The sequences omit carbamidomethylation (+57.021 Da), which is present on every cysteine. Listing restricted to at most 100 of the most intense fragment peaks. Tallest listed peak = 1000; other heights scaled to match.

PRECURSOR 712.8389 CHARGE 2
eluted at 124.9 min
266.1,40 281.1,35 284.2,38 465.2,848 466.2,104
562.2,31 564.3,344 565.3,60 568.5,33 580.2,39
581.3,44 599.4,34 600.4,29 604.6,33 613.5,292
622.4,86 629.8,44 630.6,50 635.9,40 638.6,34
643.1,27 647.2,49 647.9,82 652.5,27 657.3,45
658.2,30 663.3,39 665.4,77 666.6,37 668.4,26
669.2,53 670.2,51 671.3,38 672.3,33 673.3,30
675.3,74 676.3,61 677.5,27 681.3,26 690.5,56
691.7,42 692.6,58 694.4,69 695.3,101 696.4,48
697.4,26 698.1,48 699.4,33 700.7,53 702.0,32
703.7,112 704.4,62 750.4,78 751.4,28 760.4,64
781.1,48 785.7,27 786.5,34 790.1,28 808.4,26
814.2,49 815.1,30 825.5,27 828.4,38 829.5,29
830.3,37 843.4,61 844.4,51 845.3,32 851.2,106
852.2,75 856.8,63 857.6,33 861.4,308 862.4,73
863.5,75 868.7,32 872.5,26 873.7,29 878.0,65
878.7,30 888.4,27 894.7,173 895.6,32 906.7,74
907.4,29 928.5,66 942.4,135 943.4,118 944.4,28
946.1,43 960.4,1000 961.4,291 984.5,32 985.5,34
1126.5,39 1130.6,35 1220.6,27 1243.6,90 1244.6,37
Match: DTGSSNLWVPSVY, 0.99
Molecular formula: C64H93N15O22
Theoretical neutral mass: 1423.6620 Da
Matched intensity: 50%
Precursor neutral mass: 1423.663 Da
Fragment ions: y2 at 281.1 | y4 at 465.2 | y4 M+1 at 466.2 | b6 at 562.2 | y5 at 564.3 | y5 M+1 at 565.3 | b7-H2O at 657.3 | b7 at 675.3 | precursor-H2O(2+) at 703.7 | y6 at 750.4 | y6 M+1 at 751.4 | b8-H2O at 843.4 | b8 at 861.4 | b8 M+1 at 862.4 | y7 at 863.5 | b9-H2O at 942.4 | b9 at 960.4 | b9 M+1 at 961.4 | b11-H2O at 1126.5 | b12 at 1243.6 | b12 M+1 at 1244.6

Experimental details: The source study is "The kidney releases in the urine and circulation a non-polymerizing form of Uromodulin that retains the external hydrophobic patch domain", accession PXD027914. The sample under study is from Homo sapiens. Digestion protease: chymotrypsin. MS/MS fragmentation: CID. MS2 resolution: low (0.5 m/z tolerance).